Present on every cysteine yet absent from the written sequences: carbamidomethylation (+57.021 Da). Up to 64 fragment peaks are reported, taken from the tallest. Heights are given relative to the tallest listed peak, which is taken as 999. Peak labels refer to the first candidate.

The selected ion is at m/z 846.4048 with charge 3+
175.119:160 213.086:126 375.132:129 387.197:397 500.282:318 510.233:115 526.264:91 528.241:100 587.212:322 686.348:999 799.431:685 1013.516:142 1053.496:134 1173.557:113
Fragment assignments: y1 +R = 175.119, y3 +PD = 387.197, y4 +L = 500.282, y6 +GE = 686.348, y7 +I = 799.431, y9 +DV = 1013.516, y10 +C = 1173.557, b6 = 528.241, b10 = 1053.496, b6-H2O = 510.233, int(PD) = 213.086, int(DVC) = 375.132, int(PWLE) = 526.264, int(PDVCD) = 587.212
Peptide candidates: {"SGPASQPWLEPDVCDVIGELPDR": 0.90}
Theoretical neutral mass: 2536.1904 Da
Matched intensity: 100%
Bond coverage: 9 of 22
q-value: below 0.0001
Precursor neutral mass: 2536.193 Da
Residues whose order the peaks leave open: S1-Q6, P7-E10, P11-V13, D15-V16, G18-E19, P21-D22

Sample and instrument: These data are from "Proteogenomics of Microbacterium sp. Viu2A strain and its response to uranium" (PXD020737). organism=Microbacterium sp. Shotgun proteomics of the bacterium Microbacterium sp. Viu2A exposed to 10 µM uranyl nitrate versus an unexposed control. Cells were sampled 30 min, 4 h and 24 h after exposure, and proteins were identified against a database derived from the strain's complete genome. Recorded for this sample: strain: Viu2A. The proteins had been digested by trypsin. The instrument in this experiment was Q Exactive HF.